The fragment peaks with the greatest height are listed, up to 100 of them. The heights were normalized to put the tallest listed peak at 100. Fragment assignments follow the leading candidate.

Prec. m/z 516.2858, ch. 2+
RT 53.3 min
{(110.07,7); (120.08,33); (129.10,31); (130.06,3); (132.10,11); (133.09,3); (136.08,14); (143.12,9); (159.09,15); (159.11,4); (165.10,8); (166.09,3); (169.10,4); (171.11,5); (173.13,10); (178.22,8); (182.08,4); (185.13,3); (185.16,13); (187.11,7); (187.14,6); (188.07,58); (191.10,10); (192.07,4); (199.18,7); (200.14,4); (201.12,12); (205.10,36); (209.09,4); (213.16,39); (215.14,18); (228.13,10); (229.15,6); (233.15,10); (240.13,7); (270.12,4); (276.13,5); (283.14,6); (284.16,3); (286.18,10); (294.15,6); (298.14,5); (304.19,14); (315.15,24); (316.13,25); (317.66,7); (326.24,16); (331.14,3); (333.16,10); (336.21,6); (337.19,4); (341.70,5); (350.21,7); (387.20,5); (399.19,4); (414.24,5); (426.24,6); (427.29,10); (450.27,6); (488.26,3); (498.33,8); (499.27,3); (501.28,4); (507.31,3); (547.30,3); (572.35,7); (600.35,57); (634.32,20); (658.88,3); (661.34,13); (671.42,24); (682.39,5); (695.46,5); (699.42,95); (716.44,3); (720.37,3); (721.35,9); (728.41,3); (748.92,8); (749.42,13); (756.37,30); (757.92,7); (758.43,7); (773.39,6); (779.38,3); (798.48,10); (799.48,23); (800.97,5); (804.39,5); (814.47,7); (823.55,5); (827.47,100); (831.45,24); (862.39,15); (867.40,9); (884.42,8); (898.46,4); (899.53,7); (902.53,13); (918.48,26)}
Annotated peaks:
m/z 205.10: y1 +W
m/z 661.34: y5
m/z 831.45: y7 +GI
m/z 918.48: y8 +S
m/z 201.12: b2 +LS
m/z 827.47: b8
m/z 414.24: b8++
m/z 240.13: b3-H2O
m/z 173.13: a2
m/z 799.48: a8
m/z 159.09: imm. W
Candidates:
  LSGIQRATW	0.95
Modified residues: none
Error: +1.0 ppm
Intensity explained: 22%
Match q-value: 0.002
Source protein: Small ribosomal subunit protein uS14m (MRPS14, O60783)
Residues: 120-128
Observed mass: 1030.557 Da

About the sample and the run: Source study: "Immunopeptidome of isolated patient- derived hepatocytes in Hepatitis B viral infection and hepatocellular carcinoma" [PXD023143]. Sample species: Homo sapiens. Recorded for this sample: extract: HLA-I bound peptides (immunoprecipitation). These are peptides measured without any protease digest. Instrument: Orbitrap Fusion Lumos; fragmentation: HCD.